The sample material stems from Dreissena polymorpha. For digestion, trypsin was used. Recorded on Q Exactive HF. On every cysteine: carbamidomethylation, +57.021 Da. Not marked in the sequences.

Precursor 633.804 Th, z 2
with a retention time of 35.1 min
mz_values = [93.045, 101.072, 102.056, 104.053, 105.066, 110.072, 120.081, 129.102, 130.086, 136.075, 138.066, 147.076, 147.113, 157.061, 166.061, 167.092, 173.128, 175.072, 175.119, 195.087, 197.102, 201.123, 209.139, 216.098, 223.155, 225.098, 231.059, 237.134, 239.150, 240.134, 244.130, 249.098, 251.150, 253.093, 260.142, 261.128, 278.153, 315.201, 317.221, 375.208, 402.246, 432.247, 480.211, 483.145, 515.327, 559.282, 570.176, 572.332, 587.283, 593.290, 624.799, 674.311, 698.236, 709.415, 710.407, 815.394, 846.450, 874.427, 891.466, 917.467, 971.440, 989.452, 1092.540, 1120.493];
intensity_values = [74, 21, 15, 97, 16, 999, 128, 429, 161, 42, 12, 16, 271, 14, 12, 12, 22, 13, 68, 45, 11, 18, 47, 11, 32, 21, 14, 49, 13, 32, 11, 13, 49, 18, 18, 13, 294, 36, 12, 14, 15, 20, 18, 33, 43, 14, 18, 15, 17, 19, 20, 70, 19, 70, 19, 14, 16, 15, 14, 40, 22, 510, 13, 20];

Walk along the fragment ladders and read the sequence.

Neutral mass 1265.593 Da (precursor m/z 633.804, 2+).

From the C-terminus, the y series, with water plus one proton (19.018) as its origin:
y1 147.113: +128.095 = K
y2 278.153: +131.040 = M
y4 480.211: +202.058 = a gap that may be A + M, or D + S (this step gives no order)
y5 593.290: +113.079 = L/I
y 1092.540: +499.250 = a gap (residues unknown)
Subtracting the last y ion from MH+: 174.06 = maybe S + S

b-ion series, N-terminus onward, starting at 1.007 (a proton):
b2 175.072: +174.065 = maybe S + S
b 559.282: +384.210 = a gap (residues unknown)
b 674.311: +115.029 = D
b 874.427: +200.116 = a gap that may be L/I + S, or T + V (this step gives no order)
b 989.452: +115.025 = D
b 1120.493: +131.041 = M
From: last b ion; to: whole peptide (MH+ - H2O); difference: 128.10 = K

Given the precursor mass, the b ion at 874.427 and the y ion at 480.211 break bonds that are 87.03 apart: S

Together the steps give (174.065 Da)(384.210 Da)DLSDMK, with each open stretch written as its mass. Leu and Ile weigh the same, so both are written L.

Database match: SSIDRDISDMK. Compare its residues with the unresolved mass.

SS weighs 174.064, for the gap of 174.065.
IDR weighs 384.212, for the gap of 384.210.
The whole peptide comes to 1265.592 Da, against 1265.593 measured.

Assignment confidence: confident
Peak identities: [(104.05, "immonium M"), (129.10, "y1-H2O"), (130.09, "y1-NH3"), (147.08, "a2"), (147.11, "y1"), (157.06, "b2-H2O"), (175.07, "b2"), (260.14, "y2-H2O"), (261.13, "y2-NH3"), (278.15, "y2"), (480.21, "y4"), (559.28, "b5"), (593.29, "y5"), (624.80, "precursor-H2O++"), (674.31, "b6"), (874.43, "b8"), (971.44, "b9-H2O"), (989.45, "b9"), (1092.54, "y9"), (1120.49, "b10")]